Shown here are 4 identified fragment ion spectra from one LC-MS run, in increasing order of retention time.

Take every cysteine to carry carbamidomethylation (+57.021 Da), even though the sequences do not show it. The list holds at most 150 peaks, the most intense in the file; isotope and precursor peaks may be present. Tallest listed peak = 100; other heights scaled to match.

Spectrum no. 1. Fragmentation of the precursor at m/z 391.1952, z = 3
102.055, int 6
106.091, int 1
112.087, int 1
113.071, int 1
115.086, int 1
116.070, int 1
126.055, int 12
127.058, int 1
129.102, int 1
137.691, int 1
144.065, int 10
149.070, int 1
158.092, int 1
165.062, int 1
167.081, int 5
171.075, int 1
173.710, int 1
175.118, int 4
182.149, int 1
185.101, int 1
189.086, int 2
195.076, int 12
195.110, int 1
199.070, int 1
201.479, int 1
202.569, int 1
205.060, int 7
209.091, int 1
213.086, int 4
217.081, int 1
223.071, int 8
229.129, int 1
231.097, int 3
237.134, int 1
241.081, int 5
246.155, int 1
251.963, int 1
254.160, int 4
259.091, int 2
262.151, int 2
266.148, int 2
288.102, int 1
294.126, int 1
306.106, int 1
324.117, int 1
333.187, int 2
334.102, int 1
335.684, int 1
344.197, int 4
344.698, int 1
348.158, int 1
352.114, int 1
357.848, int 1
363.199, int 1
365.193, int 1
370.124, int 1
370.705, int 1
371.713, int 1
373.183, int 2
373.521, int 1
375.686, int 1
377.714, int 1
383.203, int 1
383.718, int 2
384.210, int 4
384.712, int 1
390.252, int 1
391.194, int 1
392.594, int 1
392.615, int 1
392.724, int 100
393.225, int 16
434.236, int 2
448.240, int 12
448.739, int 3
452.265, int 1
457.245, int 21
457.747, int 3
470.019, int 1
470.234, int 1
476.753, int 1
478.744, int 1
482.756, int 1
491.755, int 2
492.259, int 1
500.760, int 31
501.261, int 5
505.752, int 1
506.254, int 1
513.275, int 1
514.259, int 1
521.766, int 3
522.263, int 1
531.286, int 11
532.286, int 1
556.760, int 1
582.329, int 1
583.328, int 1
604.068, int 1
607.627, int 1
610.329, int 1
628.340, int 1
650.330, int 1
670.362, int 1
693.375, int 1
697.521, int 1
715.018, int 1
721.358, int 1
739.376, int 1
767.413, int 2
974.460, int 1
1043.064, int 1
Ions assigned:
* 102.055 = imm. E
* 112.087 = imm. R-17
* 144.065 = a1
* 158.092 = y1-17
* 171.075 = TS-18 internal
* 175.118 = y1
* 189.086 = TS internal
* 199.070 = SE-18 internal
* 217.081 = SE internal
* 229.129 = y2-17
* 231.097 = a2
* 241.081 = b2-18
* 246.155 = y2
* 254.160 = PR internal
* 259.091 = b2
* 262.151 = y7^3+
* 266.148 = y5^2+
* 333.187 = y3
* 335.684 = y6-17^2+
* 344.197 = y6^2+
* 344.698 = y6^2+ iso1
* 365.193 = EPR-18 internal
* 370.124 = b3-18
* 383.203 = EPR internal
* 383.718 = y7-18^2+
* 384.210 = y7-17^2+
* 384.712 = y7-17^2+ iso1
* 391.194 = parent^3+
* 434.236 = y4
* 448.240 = y8-18^2+
* 448.739 = y8-18^2+ iso1
* 457.245 = y8^2+
* 457.747 = y8^2+ iso1
* 470.234 = SEPR internal
* 491.755 = y9-18^2+
* 492.259 = y9-18^2+ iso1
* 500.760 = y9^2+
* 501.261 = y9^2+ iso1
* 513.275 = y5-18
* 514.259 = y5-17
* 531.286 = y5
* 532.286 = y5 iso1
* 610.329 = PRPTSA internal
* 670.362 = y6-17
* 767.413 = y7-17
Best candidate: [Acetyl]-ESEPRPTSAR
ID confidence: 99%
Molecular formula: C47H78N16O19
Error: +0.7 ppm
Intensity explained: 45%
Organism: Homo sapiens

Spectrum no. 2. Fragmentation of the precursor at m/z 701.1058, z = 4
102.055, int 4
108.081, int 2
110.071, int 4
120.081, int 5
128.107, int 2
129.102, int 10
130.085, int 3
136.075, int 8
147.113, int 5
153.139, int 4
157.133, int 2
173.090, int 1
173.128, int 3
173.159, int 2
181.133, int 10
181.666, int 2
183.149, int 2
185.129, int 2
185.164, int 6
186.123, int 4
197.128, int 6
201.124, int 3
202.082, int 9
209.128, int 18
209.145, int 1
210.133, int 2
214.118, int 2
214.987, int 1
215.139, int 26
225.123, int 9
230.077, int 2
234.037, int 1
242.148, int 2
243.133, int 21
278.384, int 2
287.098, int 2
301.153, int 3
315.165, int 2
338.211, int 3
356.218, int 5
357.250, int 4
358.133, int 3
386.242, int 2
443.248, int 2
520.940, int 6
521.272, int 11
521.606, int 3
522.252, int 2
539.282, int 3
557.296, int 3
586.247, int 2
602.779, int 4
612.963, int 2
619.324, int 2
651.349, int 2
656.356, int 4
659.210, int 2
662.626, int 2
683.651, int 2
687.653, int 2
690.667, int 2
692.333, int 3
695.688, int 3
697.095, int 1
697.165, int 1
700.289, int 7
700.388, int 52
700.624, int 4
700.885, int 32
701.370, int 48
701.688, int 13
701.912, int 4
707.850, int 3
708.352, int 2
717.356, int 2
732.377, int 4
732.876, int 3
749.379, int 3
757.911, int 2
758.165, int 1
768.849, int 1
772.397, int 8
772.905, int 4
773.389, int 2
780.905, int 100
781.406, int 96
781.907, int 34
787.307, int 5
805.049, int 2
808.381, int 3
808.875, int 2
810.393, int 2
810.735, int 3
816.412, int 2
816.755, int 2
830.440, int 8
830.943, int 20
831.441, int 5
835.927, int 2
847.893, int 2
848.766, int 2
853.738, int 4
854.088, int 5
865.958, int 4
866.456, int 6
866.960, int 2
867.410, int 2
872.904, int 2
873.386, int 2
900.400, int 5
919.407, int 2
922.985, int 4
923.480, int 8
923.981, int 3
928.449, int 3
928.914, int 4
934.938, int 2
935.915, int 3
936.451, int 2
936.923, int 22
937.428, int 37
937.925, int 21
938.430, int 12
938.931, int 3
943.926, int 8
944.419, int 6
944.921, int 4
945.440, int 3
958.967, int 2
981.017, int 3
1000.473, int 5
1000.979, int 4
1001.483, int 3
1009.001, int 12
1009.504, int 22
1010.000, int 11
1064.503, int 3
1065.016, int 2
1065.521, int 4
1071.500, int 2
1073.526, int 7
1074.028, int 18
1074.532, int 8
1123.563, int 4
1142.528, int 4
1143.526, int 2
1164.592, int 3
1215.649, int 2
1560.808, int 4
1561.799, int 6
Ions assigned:
* 102.055 = a1
* 110.071 = imm. H
* 129.102 = y1-18
* 130.085 = y1-17
* 147.113 = y1
* 173.128 = LS-28 internal
* 186.123 = NV-28 internal
* 197.128 = VP internal
* 201.124 = LS internal
* 202.082 = SN internal
* 214.118 = NV internal
* 215.139 = a2
* 225.123 = b2-18
* 230.077 = DN internal
* 243.133 = b2
* 287.098 = GDN internal
* 301.153 = SNV internal
* 315.165 = LSN internal
* 338.211 = b3-18
* 356.218 = b3
* 357.250 = y3
* 358.133 = GDNA internal
* 443.248 = b4
* 520.940 = y13^3+
* 521.272 = y13^3+ iso1
* 521.606 = y13^3+ iso2
* 522.252 = HNNR internal
* 539.282 = b5-18
* 557.296 = b5
* 656.356 = b6
* 732.377 = y12^2+
* 732.876 = y12^2+ iso1
* 772.397 = y13-17^2+
* 772.905 = y13-17^2+ iso1
* 780.905 = y13^2+
* 781.406 = y13^2+ iso1
* 781.907 = y13^2+ iso2
* 830.440 = y14^2+
* 865.958 = y15^2+
* 866.456 = y15^2+ iso1
* 866.960 = y15^2+ iso2
* 922.985 = y16^2+
* 923.480 = y16^2+ iso1
* 923.981 = y16^2+ iso2
* 1009.001 = y18^2+
* 1009.504 = y18^2+ iso1
* 1010.000 = y18^2+ iso2
* 1071.500 = b10
* 1073.526 = y19^2+
* 1074.028 = y19^2+ iso1
* 1074.532 = y19^2+ iso2
* 1142.528 = b11
* 1143.526 = b11 iso1
* 1560.808 = y13
* 1561.799 = y13 iso1
Best candidate: [Acetyl]-SLLSNVEGDNAVPMQHNNRPTQPLK
ID confidence: 99%
Molecular formula: C118H193N37O40S
Error: +0.5 ppm
Intensity explained: 51%
Organism: Homo sapiens

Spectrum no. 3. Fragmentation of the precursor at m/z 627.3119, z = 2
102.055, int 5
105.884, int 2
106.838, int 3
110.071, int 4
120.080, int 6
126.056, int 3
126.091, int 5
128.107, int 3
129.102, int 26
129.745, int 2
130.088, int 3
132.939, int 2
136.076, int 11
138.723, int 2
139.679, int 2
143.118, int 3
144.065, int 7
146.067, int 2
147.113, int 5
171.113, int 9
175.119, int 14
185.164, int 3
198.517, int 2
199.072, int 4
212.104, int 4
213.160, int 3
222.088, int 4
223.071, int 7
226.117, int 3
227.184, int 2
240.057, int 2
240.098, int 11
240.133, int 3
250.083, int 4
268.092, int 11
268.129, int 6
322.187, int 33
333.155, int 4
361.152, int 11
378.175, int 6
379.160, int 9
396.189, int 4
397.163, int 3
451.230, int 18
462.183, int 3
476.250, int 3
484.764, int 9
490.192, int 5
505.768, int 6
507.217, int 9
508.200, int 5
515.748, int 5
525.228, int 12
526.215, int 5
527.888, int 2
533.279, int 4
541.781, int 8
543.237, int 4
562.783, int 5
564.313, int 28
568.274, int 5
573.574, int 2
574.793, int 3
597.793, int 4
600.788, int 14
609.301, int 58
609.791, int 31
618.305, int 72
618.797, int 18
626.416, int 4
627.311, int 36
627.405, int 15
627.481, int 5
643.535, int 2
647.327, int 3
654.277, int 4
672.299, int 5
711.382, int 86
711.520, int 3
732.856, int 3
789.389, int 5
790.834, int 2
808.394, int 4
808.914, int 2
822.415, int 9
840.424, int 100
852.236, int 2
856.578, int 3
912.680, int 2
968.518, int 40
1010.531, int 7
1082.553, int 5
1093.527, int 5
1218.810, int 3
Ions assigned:
* 102.055 = imm. E
* 120.080 = imm. F
* 144.065 = a1
* 175.119 = y1
* 268.092 = b2-18
* 322.187 = y2
* 396.189 = b3-18
* 451.230 = y3
* 476.250 = y7-17^2+
* 484.764 = y7^2+
* 525.228 = b4-18
* 526.215 = b4-17
* 541.781 = y8^2+
* 543.237 = b4
* 564.313 = y4
* 618.305 = parent-18^2+
* 618.797 = parent-17^2+
* 627.311 = parent^2+
* 672.299 = b5-18
* 711.382 = y5
* 822.415 = y6-18
* 840.424 = y6
* 968.518 = y7
* 1082.553 = y8
Best candidate: [Acetyl]-ENKEFLEFR
ID confidence: 99%
Molecular formula: C57H84N14O18
Error: +0.4 ppm
Intensity explained: 57%
Organism: Homo sapiens

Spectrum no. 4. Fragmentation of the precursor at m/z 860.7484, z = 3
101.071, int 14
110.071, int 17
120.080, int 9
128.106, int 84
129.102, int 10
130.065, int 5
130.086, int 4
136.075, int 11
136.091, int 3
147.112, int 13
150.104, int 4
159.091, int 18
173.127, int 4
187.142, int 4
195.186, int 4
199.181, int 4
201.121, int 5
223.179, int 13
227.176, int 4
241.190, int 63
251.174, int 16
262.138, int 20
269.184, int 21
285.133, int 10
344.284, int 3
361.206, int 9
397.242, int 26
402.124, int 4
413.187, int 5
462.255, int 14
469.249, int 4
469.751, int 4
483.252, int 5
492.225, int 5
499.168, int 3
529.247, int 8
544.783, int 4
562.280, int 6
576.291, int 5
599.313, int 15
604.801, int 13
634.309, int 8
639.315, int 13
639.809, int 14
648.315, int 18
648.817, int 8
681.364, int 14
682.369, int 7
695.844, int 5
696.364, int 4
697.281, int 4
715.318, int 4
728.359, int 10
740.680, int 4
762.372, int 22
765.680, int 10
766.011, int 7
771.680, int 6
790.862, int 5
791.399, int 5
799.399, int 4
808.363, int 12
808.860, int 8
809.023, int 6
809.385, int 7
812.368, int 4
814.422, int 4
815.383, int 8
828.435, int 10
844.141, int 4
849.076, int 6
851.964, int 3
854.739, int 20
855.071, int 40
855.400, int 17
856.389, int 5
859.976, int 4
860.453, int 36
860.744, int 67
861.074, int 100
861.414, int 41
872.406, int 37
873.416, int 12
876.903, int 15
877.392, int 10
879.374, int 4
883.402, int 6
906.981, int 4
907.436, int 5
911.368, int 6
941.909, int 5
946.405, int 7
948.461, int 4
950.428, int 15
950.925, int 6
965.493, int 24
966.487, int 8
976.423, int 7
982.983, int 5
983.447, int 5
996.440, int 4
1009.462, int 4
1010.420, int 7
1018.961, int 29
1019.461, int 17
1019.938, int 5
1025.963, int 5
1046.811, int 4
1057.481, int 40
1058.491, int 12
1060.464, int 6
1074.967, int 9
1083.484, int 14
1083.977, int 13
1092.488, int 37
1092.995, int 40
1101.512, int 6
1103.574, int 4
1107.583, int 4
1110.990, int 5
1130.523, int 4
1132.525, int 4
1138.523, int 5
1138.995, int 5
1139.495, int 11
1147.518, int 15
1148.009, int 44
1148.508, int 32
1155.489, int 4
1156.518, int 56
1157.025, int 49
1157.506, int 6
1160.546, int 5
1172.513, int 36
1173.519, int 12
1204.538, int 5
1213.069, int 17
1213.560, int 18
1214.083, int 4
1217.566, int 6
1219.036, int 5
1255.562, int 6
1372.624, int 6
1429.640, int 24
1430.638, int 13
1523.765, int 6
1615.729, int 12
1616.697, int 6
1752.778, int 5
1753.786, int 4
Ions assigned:
* 101.071 = imm. Q
* 110.071 = imm. H
* 120.080 = imm. F
* 128.106 = a1
* 129.102 = y1-18
* 130.086 = y1-17
* 147.112 = y1
* 159.091 = imm. W
* 173.127 = SL-28 internal
* 201.121 = SL internal
* 241.190 = a2
* 251.174 = b2-18
* 262.138 = y2
* 269.184 = b2
* 285.133 = FH internal
* 361.206 = y3
* 397.242 = b3
* 462.255 = y4
* 483.252 = b7^2+
* 492.225 = y9-17^2+
* 529.247 = y10^2+
* 576.291 = b8^2+
* 599.313 = y5
* 604.801 = b9^2+
* 639.315 = b10-18^2+
* 639.809 = b10-17^2+
* 648.315 = b10^2+
* 648.817 = b10^2+ iso1
* 681.364 = b5
* 682.369 = b5 iso1
* 695.844 = b11-18^2+
* 715.318 = y14^2+
* 728.359 = y6
* 762.372 = b12^2+
* 808.363 = y15^2+
* 808.860 = y15^2+ iso1
* 815.383 = y7
* 828.435 = b6
* 854.739 = parent-18^3+
* 855.071 = parent-17^3+
* 855.400 = parent-17^3+ iso1
* 860.744 = parent^3+
* 861.074 = parent^3+ iso1
* 861.414 = parent^3+ iso2
* 872.406 = y8
* 873.416 = y8 iso1
* 876.903 = y16^2+
* 941.909 = y17-17^2+
* 948.461 = b7-17
* 950.428 = y17^2+
* 950.925 = y17^2+ iso1
* 965.493 = b7
* 983.447 = y9-17
* 1018.961 = y18^2+
* 1019.461 = y18^2+ iso1
* 1057.481 = y10
* 1058.491 = y10 iso1
* 1083.484 = y19-18^2+
* 1083.977 = y19-18^2+ iso1
* 1092.488 = y19^2+
* 1092.995 = y19^2+ iso1
* 1101.512 = b19-18^2+
* 1147.518 = y20-18^2+
* 1148.009 = y20-17^2+
* 1148.508 = y20-17^2+ iso1
* 1155.489 = y11-17
* 1156.518 = y20^2+
* 1157.025 = y20^2+ iso1
* 1172.513 = y11
* 1173.519 = y11 iso1
* 1204.538 = y21-17^2+
* 1213.069 = y21^2+
* 1213.560 = y21^2+ iso1
* 1217.566 = b21^2+
* 1372.624 = y13
* 1429.640 = y14
* 1430.638 = y14 iso1
* 1615.729 = y15
* 1752.778 = y16
* 1753.786 = y16 iso1
Best candidate: [Acetyl]-LIQFHFHWGSLDGQGSEHTVDK
ID confidence: 99%
Molecular formula: C117H166N32O35
Error: +1.6 ppm
Intensity explained: 79%
Organism: Homo sapiens

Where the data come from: Taxon: Homo sapiens. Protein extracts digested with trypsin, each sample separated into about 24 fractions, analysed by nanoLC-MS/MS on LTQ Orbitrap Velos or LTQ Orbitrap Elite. Digested with trypsin. Which fragmentation method? HCD.